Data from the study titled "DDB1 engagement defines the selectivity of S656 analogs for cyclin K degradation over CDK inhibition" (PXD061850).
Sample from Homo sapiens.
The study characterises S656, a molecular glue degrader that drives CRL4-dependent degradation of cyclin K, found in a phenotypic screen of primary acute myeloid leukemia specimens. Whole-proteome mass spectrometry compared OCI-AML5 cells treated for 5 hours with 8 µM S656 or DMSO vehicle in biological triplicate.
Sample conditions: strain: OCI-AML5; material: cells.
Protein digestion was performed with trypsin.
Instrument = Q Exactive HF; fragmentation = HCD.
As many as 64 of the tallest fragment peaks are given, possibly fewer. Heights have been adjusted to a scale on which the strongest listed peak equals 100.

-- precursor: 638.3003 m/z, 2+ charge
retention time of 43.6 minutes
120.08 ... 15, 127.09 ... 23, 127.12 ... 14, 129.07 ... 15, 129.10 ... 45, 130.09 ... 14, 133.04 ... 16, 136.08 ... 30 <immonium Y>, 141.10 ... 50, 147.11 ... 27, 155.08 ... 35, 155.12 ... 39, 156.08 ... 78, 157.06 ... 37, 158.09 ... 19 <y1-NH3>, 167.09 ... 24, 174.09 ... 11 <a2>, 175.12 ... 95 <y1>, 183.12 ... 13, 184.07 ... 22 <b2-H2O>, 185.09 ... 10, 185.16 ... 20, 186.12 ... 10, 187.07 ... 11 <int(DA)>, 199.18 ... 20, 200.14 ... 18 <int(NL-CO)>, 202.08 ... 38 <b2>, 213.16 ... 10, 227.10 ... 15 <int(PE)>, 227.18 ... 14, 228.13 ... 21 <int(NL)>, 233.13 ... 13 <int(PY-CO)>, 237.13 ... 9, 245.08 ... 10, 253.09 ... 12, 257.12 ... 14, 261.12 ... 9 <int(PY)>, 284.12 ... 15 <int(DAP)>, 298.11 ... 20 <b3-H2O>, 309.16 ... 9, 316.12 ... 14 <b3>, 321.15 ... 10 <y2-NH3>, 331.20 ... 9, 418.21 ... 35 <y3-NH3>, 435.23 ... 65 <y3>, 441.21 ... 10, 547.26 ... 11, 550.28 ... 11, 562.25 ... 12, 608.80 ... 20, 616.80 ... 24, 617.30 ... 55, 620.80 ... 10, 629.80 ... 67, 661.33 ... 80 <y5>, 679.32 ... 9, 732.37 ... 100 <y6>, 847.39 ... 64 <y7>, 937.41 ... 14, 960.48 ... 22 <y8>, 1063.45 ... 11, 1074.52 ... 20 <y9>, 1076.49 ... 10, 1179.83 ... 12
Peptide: (+57.02)-GSNLDAPEPYR
Conf.: fair
Neutral mass: 1274.586 Da